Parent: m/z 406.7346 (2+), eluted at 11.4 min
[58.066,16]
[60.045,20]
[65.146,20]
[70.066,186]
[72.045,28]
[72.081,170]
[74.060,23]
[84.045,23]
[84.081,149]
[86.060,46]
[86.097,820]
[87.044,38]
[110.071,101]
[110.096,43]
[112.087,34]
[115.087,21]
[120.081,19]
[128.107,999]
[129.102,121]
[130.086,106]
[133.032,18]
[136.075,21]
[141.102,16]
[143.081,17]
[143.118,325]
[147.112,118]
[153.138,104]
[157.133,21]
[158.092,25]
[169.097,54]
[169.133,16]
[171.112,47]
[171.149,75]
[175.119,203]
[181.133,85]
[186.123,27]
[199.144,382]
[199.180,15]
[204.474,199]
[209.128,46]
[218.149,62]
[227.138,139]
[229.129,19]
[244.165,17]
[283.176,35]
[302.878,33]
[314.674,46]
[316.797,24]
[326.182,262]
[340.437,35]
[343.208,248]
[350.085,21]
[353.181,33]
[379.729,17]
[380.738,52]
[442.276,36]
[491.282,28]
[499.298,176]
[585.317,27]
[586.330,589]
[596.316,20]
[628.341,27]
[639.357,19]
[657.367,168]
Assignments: 175.12: y1 +R | 343.21: y3 +PA | 442.28: y4 +V | 499.30: y5 +G | 586.33: y6 +S | 657.37: y7 +A | 227.14: b2 +(ac)-LA | 158.09: y1-NH3 | 229.13: y2-NH3 | 326.18: y3-NH3 | 639.36: y7-H2O | 209.13: b2-H2O | 353.18: b4-H2O | 128.11: a1 | 199.14: a2 | 141.10: internal-PA-CO | 169.10: internal-PA | 60.05: imm. S | 70.07: imm. P | 72.08: imm. V | 86.10: imm. L/I | 112.09: imm. R-NH3
Sequences that fit:
  (ac)-LASGVPAR, probability 85%
  none of these, probability 15%
Modified residues: acetylation on the N-terminus
Precursor error: -0.7 ppm
Bond coverage: 6 of 7
Measured neutral mass: 811.455 Da
Residues whose order the peaks leave open: P6-A7

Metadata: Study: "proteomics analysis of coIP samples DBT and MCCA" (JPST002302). Material from Mus musculus was analysed. Recorded for this sample: genotype: wild type; treatment: IgG control pull-down. Digest: trypsin. Precursors were fragmented using HCD; instrument: Q Exactive.